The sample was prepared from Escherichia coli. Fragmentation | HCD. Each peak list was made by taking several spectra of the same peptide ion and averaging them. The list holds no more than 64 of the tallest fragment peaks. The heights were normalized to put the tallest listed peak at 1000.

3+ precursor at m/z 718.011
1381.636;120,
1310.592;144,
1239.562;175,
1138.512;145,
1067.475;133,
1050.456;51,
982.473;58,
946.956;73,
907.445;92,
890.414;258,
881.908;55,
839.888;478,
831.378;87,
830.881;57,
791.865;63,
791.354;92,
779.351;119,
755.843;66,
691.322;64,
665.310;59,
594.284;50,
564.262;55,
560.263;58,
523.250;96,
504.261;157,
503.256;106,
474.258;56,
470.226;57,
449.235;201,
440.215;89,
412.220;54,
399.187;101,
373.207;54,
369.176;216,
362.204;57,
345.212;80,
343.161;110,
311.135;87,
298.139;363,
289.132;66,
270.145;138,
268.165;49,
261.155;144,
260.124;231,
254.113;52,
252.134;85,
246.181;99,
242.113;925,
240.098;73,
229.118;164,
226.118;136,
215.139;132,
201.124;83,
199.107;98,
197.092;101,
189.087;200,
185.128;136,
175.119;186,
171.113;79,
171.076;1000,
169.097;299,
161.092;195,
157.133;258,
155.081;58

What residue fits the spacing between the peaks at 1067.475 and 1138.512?
The gap equals 71.037 and corresponds to alanine (A), which has a residue mass of 71.037.

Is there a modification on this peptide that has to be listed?
Yes, it has carbamidomethylation on C13.

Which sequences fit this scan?
STAITPAEAATAC(cam)KNTDSTNK, almost certain, 99%

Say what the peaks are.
{"y(2)": 261.155, "y(3)": 362.204, "y(4)": 449.235, "y(5)": 564.262, "y(6)": 665.310, "y(7)": 779.351, "y(8)": 907.445, "y(9)": 1067.475, "y(10)": 1138.512, "y(11)": 1239.562, "y(12)": 1310.592, "y(13)": 1381.636, "y(13)++": 691.322, "y(14)++": 755.843, "y(15)++": 791.354, "y(16)++": 839.888, "y(17)++": 890.414, "y(18)++": 946.956, "y(19)++": 982.473, "b(2)": 189.087, "b(3)": 260.124, "b(4)": 373.207, "b(5)": 474.258, "y(9)-NH3": 1050.456, "y(16)-H2O++": 830.881, "y(16)-NH3++": 831.378, "y(17)-NH3++": 881.908, "b(2)-H2O": 171.076, "b(3)-H2O": 242.113, "a(2)": 161.092, "a(4)": 345.212, "internal-AI-CO": 157.133, "internal-PA": 169.097, "internal-TP-CO": 171.113, "internal-AI": 185.128, "internal-TP": 199.107, "internal-IT": 215.139, "internal-TPA-H2O": 252.134, "internal-TPA": 270.145, "internal-C(cam)K": 289.132, "internal-PAE": 298.139, "internal-AEAA": 343.161, "internal-PAEA": 369.176, "internal-TPAE": 399.187, "internal-PAEAA": 440.215, "y(15)++ isotope": 791.865}

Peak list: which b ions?
b2, b3, b4 and b5.

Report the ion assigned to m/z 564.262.
It is y(5) at m/z 564.262: the last 5 residues (DSTNK), charge 1+.

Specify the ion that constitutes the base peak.
m/z 171.076 corresponds to b(2)-H2O, i.e. the first 2 residues (ST), charge 1+ after loss of water.